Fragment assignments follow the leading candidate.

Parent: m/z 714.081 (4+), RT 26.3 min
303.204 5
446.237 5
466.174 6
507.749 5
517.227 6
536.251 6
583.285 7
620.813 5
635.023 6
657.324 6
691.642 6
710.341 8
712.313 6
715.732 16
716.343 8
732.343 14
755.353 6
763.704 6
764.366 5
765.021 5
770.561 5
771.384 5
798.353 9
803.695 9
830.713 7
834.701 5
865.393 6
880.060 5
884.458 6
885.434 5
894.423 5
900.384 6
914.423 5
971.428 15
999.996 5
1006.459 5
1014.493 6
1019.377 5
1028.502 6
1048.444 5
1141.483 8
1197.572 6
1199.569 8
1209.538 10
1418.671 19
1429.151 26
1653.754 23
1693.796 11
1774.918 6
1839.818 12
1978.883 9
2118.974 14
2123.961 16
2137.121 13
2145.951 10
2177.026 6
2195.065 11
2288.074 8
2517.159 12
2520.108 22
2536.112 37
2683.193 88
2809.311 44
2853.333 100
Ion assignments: 303.204 [y3 +GVK]; 884.458 [y8]; 1028.502 [y10 +GS]; 583.285 [y11++ +H]; 755.353 [y14++ +TNE]; 1653.754 [y16 +GS]; 1839.818 [y17 +W]; 2123.961 [y19 +FH]; 2536.112 [y22 +QFH]; 2683.193 [y23 +F]; 446.237 [b3 +(+57.02)-LFQ]; 1014.493 [b7]; 507.749 [b7++]; 1209.538 [b20-H2O++]; 2853.333 [p]
Likeliest peptide: (+57.02)-LFQFHFHWGSTNEHGSEHTVDGVK [very weak]; LFQFH(+57.02)FHWGSTNEHGSEHTVDGVK [very weak]
These differ only in where the modification sits.

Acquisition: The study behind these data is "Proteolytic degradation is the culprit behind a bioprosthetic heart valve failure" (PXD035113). Sample species: Homo sapiens. The study asks which factors drive structural valve deterioration of bioprosthetic heart valves fixed with ethylene glycol diglycidyl ether (EGDE) instead of glutaraldehyde. Proteomes of EGDE-treated bioprosthetic valves explanted because of structural valve deterioration were compared with native aortic valves excised for calcific aortic valve disease. Enzyme used for proteolysis: trypsin. Mass spectrometer: maXis.